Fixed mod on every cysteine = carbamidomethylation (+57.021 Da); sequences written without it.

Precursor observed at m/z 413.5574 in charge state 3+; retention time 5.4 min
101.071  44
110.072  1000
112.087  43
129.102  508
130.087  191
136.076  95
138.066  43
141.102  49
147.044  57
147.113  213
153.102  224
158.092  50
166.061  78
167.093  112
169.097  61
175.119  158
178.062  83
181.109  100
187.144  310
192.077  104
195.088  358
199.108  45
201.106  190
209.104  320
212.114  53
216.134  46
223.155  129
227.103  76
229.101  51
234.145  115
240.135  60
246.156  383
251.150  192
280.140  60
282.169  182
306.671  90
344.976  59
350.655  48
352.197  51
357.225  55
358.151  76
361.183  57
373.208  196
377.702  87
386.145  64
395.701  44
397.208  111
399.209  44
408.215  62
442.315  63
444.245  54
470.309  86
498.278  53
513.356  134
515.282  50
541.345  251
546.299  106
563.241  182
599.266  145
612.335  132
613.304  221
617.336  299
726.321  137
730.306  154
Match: HLTM[Oxidation]KPAAPEK (firm, 99%)
Calculated monoisotopic mass: 1237.6489 Da | Error: +1.2 ppm | Share of listed intensity explained: 32% | Protein's organism: Chlamydomonas reinhardtii | Precursor neutral mass: 1237.650 Da | Specificity: one end was not made by the enzyme
Fragment assignments:
101.071  44 <?>
110.072  1000 <immonium H>
112.087  43 <?>
129.102  508 <y1-H2O>
130.087  191 <y1-NH3>
136.076  95 <?>
138.066  43 <?>
141.102  49 <?>
147.044  57 <?>
147.113  213 <y1>
153.102  224 <?>
158.092  50 <?>
166.061  78 <?>
167.093  112 <?>
169.097  61 <?>
175.119  158 <?>
178.062  83 <?>
181.109  100 <?>
187.144  310 <?>
192.077  104 <?>
195.088  358 <?>
199.108  45 <?>
201.106  190 <?>
209.104  320 <?>
212.114  53 <?>
216.134  46 <?>
223.155  129 <a2>
227.103  76 <?>
229.101  51 <?>
234.145  115 <?>
240.135  60 <PAA internal>
246.156  383 <?>
251.150  192 <b2>
280.140  60 <?>
282.169  182 <?>
306.671  90 <y6²⁺>
344.976  59 <?>
350.655  48 <?>
352.197  51 <b3>
357.225  55 <?>
358.151  76 <?>
361.183  57 <?>
373.208  196 <y3>
377.702  87 <?>
386.145  64 <?>
395.701  44 <?>
397.208  111 <?>
399.209  44 <?>
408.215  62 <?>
442.315  63 <?>
444.245  54 <y4>
470.309  86 <?>
498.278  53 <?>
513.356  134 <?>
515.282  50 <y5>
541.345  251 <?>
546.299  106 <?>
563.241  182 <?>
599.266  145 <?>
612.335  132 <y6>
613.304  221 <?>
617.336  299 <?>
726.321  137 <?>
730.306  154 <?>

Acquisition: Taxonomy: Chlamydomonas reinhardtii. Sample conditions: strain: 21gr (CC-1690, mt+); genotype: wild type; material: cilia. The protein sample was treated with trypsin for digestion. Acquired on Q Exactive HF with HCD.